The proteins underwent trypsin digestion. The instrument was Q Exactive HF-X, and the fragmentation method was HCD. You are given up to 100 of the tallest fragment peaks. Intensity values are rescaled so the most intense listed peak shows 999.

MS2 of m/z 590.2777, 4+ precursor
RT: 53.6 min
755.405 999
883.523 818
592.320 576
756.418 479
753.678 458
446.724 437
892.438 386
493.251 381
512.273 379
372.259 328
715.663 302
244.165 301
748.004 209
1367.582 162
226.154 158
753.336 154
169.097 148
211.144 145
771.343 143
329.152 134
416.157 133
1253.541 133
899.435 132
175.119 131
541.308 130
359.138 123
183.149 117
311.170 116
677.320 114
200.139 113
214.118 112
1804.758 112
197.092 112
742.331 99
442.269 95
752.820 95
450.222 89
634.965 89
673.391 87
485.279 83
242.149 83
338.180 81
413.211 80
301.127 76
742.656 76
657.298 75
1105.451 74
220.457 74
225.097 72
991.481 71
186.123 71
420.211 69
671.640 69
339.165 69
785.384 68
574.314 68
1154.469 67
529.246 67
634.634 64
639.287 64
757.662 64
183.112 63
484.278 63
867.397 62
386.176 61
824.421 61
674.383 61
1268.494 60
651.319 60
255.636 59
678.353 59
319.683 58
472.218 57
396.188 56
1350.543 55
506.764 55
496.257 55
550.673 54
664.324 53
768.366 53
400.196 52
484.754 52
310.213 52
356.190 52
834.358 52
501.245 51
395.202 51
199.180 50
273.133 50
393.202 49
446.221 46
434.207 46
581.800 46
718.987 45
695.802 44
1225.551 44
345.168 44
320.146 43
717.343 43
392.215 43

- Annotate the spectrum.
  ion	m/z
y1	175.119
y4	493.251
y5	592.320
y7	892.438
y7++	446.724
y8++	496.257
y10++	651.319
y15+++	634.634
y16+++	677.320
y17+++	715.663
y18+++	753.678
b2	214.118
b11	1367.582
b2-NH3	197.092
a2	186.123
internal-YVH	400.196
y15+++ isotope	634.965

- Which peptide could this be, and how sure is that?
  VNDQEGREEFYVHYVGFNR - 99%

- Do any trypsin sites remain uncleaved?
  The missed-cleavage count is 1, with no cut after R7.